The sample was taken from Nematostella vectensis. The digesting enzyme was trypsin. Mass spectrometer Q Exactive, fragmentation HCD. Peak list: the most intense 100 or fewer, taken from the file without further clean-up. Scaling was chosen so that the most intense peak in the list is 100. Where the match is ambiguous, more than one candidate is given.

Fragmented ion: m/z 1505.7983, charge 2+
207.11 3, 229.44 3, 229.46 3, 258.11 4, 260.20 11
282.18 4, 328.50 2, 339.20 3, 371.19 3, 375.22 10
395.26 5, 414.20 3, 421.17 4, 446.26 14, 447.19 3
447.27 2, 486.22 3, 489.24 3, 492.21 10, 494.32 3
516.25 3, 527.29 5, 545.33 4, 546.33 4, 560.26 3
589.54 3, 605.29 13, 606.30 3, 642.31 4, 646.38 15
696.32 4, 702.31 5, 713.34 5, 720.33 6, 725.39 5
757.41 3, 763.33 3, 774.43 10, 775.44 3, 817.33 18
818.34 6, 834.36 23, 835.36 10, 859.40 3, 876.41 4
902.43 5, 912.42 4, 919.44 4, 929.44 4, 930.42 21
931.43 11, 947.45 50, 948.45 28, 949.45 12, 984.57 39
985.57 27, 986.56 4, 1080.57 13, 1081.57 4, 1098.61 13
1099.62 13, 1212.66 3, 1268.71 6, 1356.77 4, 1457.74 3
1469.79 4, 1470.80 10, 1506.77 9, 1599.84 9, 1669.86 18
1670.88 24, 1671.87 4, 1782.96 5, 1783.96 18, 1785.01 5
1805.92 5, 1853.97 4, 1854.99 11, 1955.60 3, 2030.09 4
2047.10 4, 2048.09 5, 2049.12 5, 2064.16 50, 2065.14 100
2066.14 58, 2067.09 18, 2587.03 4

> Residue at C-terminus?
Lysine (K).

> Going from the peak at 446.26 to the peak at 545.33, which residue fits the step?
The two peaks differ by 99.07; this matches valine (V), residue mass 99.07.

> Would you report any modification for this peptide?
No, none to report.

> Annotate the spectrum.
y2 +IK 260.20, y3 +D 375.22, y4 +A 446.26, y5 +V 545.33, y6 +T 646.38, y7 +Q 774.43, y9 +PI 984.57, y10 +N 1098.61, y12 +GL 1268.71, y14 +NS 1469.79, y16 +AE 1669.86, y17 +L 1782.96, y18 +A 1853.97, y20 +PL 2064.16, b4 421.17, b5 +A 492.21, b6 +L 605.29, b7 +D 720.33, b8 +N 834.36, b9 +I 947.45, y7-17 757.41, y20-17 2047.10, b7-18 702.31, b8-17 817.33, b9-18 929.44, b9-17 930.42, a2 207.11, a9 919.44, internal-ADA 258.11, internal-PLA 282.18, internal-PIQ 339.20, internal-ADAL 371.19, internal-IPLA 395.26, internal-ALDN 414.20, y4 iso1 447.27, b6 iso1 606.30, b8-17 iso1 818.34, b8 iso1 835.36, b9-17 iso1 931.43, b9 iso1 948.45, b9 iso2 949.45, y9 iso1 985.57, y10 iso1 1099.62, y16 iso1 1670.88, y16 iso2 1671.87, y20-17 iso1 2048.09

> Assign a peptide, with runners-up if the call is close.
- AYADALDNIPLALAENSGLNPIQTVADIK (90%)

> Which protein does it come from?
T-complex protein 1 subunit epsilon (NEMVEDRAFT_v1g233945, A7RGP0), residues 456 to 484; it is shared, with other genes numbering 1.

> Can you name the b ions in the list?
b4, b5, b6, b7, b8 and b9.